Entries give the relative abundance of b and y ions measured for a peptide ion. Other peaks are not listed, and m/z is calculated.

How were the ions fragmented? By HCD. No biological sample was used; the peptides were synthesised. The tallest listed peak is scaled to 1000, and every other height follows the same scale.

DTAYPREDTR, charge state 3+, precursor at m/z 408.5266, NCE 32
175.119,70 y1+
217.082,70 b2+
276.167,1000 y2+
387.199,290 y6++
391.194,10 y3+
468.730,220 y7++
504.249,360 y8++
520.236,20 y4+
554.773,30 y9++
833.379,30 b7+

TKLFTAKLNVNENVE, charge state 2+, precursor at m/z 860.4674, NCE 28
148.060,70 y1+
230.150,630 b2+
247.129,190 y2+
343.234,390 b3+
361.172,90 y3+
490.214,40 y4+
490.302,250 b4+
509.308,20 b9++
558.842,30 b10++
591.350,100 b5+
604.257,60 y5+
615.864,80 b11++
662.387,200 b6+
680.385,320 b12++
703.326,20 y6+
737.407,1000 b13++
786.941,750 b14++
790.482,130 b7+
809.944,20 y14++
817.369,30 y7+
903.566,160 b8+
930.453,40 y8+
1017.609,120 b9+
1058.548,90 y9+
1116.678,240 b10+
1129.585,110 y10+
1359.763,150 b12+
1377.701,200 y12+
1473.806,120 b13+
1490.785,200 y13+

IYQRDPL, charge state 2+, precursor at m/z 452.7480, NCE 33
132.102,80 y1+
229.155,200 y2+
277.155,50 b2+
396.206,60 y6++
500.283,160 y4+
628.341,920 y5+
676.341,140 b5+
773.394,40 b6+
791.405,1000 y6+

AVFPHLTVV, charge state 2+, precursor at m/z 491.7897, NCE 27
118.086,400 y1+
171.113,550 b2+
217.155,120 y2+
318.181,50 b3+
383.716,40 b7++
406.737,150 y7++
433.250,40 b8++
456.271,20 y8++
552.293,20 b5+
568.345,290 y5+
665.398,480 y6+
766.425,310 b7+
812.466,1000 y7+
865.493,240 b8+
911.535,30 y8+

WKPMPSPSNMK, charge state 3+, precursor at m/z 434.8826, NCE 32
147.113,180 y1+
278.153,130 y2+
288.644,230 y5++
315.182,40 b2+
320.667,20 b5++
380.687,50 y7++
392.196,160 y3+
412.234,40 b3+
479.228,320 y4+
543.275,100 b4+
558.781,30 y10++
576.281,1000 y5+
663.313,200 y6+
727.360,10 b6+
760.366,160 y7+
891.406,10 y8+
988.459,20 y9+

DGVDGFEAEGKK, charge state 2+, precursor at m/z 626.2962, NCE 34
147.113,180 y1+
173.056,200 b2+
272.124,240 b3+
275.208,70 y2+
332.229,280 y3+
387.151,80 b4+
433.224,70 y8++
444.173,10 b5+
461.272,110 y4+
490.738,180 y9++
532.309,250 y5+
540.272,80 y10++
568.783,80 y11++
591.241,30 b6+
661.352,290 y6+
808.420,180 y7+
865.441,590 y8+
980.468,1000 y9+
1079.537,30 y10+